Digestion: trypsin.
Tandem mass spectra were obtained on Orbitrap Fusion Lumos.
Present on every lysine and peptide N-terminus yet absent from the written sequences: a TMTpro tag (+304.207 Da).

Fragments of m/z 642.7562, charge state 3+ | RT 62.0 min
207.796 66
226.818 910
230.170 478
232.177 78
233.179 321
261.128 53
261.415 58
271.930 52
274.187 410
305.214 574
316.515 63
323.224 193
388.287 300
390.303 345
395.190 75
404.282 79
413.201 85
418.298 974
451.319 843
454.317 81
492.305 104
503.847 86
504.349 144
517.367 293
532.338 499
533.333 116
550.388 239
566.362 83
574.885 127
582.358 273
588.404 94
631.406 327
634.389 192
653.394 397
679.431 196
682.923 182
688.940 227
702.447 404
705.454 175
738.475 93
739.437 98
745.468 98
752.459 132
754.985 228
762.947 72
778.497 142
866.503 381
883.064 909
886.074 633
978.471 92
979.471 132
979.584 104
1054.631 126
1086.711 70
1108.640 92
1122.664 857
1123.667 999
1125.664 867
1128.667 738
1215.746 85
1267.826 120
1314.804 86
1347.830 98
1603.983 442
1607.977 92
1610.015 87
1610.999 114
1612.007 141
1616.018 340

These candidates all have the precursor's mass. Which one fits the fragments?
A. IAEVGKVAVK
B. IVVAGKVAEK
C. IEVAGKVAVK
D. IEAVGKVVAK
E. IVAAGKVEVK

E; IVAAGKVEVK. Matched b and y fragment ions: 6 for A, 6 for B, 6 for C, 4 for D and 13 for E.

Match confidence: confident
Peak identities: 418.298 b1, 451.319 y1, 305.214 intact tag, 390.303 a1, 517.367 b2, 550.388 y2, 754.985 y9^2, 688.940 b8^2, 679.431 y3, 705.454 y8^2, 778.497 y4, 574.885 b6^2, 1267.826 y6, 588.404 b3, 738.475 b9^2